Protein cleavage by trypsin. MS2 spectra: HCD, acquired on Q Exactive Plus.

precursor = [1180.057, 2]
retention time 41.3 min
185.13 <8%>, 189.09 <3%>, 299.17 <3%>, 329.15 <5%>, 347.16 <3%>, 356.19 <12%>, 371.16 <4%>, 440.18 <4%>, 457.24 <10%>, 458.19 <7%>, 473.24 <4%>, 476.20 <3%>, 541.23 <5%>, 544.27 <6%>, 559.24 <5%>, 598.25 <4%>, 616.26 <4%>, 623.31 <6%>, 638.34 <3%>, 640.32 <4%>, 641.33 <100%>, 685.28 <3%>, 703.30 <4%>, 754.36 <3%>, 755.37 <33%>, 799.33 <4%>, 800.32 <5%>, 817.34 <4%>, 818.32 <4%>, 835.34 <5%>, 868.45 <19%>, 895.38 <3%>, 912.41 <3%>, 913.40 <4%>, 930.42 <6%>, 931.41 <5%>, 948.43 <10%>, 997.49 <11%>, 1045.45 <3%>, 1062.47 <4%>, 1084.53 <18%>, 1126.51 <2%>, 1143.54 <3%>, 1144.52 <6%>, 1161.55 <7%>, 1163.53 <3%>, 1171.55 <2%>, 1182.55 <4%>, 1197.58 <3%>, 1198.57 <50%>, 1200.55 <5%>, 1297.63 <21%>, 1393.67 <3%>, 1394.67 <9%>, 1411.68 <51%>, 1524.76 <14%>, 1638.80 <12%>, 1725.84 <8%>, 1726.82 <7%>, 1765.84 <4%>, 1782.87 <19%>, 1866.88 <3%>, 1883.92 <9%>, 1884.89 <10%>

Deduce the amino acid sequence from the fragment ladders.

For precursor m/z 1180.057 and charge 2+: neutral mass 2358.099 Da.

y ions, from the C-terminus, starting at water plus a proton (19.018):
y1 185.13: +166.11 = R(+10.01)
y2 299.17: +114.04 = N
y3 356.19: +57.02 = G
y4 457.24: +101.05 = T
y5 544.27: +87.03 = S
y6 641.33: +97.06 = P
y7 755.37: +114.04 = N
y8 868.45: +113.08 = L/I
y9 997.49: +129.04 = E
y10 1084.53: +87.04 = S
y11 1198.57: +114.04 = N
y12 1297.63: +99.06 = V
y13 1411.68: +114.05 = N
y14 1524.76: +113.08 = L/I
y15 1638.80: +114.04 = N
y16 1725.84: +87.04 = S
y17 1782.87: +57.03 = G
y18 1883.92: +101.05 = T
Gap between the last y ion and the whole peptide (MH+): 475.19 = an unresolved gap

b series, N-terminal end first, starting from the mass of a proton (1.007):
b2 189.09: +188.08 = a gap consistent with S + T
b4 347.16: +158.07 = a gap consistent with A + S, or G + T
b5 476.20: +129.04 = E
b 835.34: +359.14 = an unresolved gap
b 948.43: +113.09 = L/I
b 1062.47: +114.04 = N
b 1161.55: +99.08 = V

So far the sequence reads [gap 188.08][gap 158.07]ETGSNLNVNSELNPSTGNR(+10.01), with masses in place of the unread parts. Mass does not tell L from I, so L stands for either.

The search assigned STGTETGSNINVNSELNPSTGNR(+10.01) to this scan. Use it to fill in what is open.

ST accounts for the 188.08 gap (calc. 188.080).
GT accounts for the 158.07 gap (calc. 158.069).
Whole peptide: calculated 2358.092 Da, measured 2358.099.

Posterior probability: 99%
Annotated peaks: 185.13 [y1], 189.09 [b2], 299.17 [y2], 329.15 [b4-H2O], 347.16 [b4], 356.19 [y3], 457.24 [y4], 458.19 [b5-H2O], 476.20 [b5], 544.27 [y5], 559.24 [b6-H2O], 616.26 [b7-H2O], 640.32 [y12-H2O^2+], 641.33 [y6], 703.30 [b8-H2O], 755.37 [y7], 817.34 [b9-H2O], 818.32 [b9-NH3], 835.34 [b9], 868.45 [y8], 930.42 [b10-H2O], 948.43 [b10], 997.49 [y9], 1045.45 [b11-NH3], 1062.47 [b11], 1084.53 [y10], 1143.54 [b12-H2O], 1144.52 [b12-NH3], 1161.55 [b12], 1171.55 [prec-NH3^2+], 1198.57 [y11], 1297.63 [y12], 1393.67 [y13-H2O], 1394.67 [y13-NH3], 1411.68 [y13], 1524.76 [y14], 1638.80 [y15], 1725.84 [y16], 1765.84 [y17-NH3], 1782.87 [y17], 1866.88 [y18-NH3], 1883.92 [y18]